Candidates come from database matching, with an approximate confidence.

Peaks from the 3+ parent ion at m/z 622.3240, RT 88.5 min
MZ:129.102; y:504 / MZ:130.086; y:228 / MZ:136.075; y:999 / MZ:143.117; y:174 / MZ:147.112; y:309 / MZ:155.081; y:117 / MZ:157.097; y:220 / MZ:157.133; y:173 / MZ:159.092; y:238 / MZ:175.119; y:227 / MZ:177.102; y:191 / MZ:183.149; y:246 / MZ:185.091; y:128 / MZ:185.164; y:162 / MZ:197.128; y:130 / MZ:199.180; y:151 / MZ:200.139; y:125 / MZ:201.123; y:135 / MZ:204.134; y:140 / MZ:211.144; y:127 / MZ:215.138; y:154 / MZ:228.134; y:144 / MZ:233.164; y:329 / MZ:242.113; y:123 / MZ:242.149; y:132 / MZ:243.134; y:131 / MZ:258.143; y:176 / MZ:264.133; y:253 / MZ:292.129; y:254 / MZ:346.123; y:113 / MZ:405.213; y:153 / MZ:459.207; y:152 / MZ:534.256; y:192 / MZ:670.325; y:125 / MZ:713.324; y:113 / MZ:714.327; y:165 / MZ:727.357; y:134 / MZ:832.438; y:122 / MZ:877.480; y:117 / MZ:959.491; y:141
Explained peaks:
| m/z | ion |
|---|---|
| 147.112 | y1 +K |
| 832.438 | y7 |
| 292.129 | b2 +[Carbamidomethyl]-AY |
| 405.213 | b3 +L |
| 534.256 | b4 +E |
| 129.102 | y1-H2O |
| 130.086 | y1-NH3 |
| 258.143 | y2-NH3 |
| 264.133 | a2 |
| 346.123 | ESE internal |
| 459.207 | LESE internal |
| 136.075 | Y immonium |
Rank 1: [Carbamidomethyl]-AYLESEVAISEELVQK (confidence 40%) or something unlisted (confidence 60%)

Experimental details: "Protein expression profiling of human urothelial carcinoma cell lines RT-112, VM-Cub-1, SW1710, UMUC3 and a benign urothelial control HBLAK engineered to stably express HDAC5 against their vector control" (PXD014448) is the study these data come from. The material is from Homo sapiens. The sample: strain: SW1710; material: cultured cells; genotype: HDAC5 overexpression (lentiviral); health: urothelial carcinoma; medium: DMEM GlutaMAX with 10% fetal calf serum. Proteins were digested with trypsin. Instrument: Q Exactive, HCD.